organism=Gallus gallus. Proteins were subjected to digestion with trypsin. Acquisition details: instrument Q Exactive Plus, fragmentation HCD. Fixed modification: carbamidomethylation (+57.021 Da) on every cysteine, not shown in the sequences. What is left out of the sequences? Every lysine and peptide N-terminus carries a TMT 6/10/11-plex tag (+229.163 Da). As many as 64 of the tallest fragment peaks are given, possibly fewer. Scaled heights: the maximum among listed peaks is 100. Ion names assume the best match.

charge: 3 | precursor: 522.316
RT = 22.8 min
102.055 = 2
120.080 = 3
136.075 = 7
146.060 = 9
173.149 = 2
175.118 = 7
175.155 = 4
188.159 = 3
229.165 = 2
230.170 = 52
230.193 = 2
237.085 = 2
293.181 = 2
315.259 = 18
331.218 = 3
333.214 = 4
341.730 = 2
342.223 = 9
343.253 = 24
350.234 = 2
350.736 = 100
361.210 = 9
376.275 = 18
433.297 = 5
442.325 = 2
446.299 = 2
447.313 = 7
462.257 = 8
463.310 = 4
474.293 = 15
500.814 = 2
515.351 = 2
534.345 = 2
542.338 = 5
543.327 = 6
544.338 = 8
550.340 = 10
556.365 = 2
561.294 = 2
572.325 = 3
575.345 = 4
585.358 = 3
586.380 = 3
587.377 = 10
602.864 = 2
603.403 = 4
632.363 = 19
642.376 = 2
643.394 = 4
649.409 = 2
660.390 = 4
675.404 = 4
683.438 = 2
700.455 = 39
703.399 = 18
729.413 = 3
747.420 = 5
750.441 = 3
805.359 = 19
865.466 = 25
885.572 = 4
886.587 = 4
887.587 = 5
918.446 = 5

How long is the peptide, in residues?
9 residues.

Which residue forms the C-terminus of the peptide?
R (arginine).

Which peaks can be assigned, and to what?
* 175.118 = y1
* 350.736 = y4 2+
* 602.864 = y8 2+
* 361.210 = b1
* 474.293 = b2
* 587.377 = b3
* 750.441 = b4
* 865.466 = b5
* 515.351 = y2-NH3
* 586.380 = y3-NH3
* 683.438 = y4-NH3
* 342.223 = y4-NH3 2+
* 333.214 = a1
* 446.299 = a2
* 136.075 = imm(Y)
* 230.170 = whole tag

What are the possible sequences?
1. MLIYDPAKR | almost certain
Looks chimeric with: AEMEDLVSSK, charge 3, m/z 522.95; its peaks: y1 376.275, y2 463.310, y3 550.340, y4 649.409, b5 805.359, b6 918.446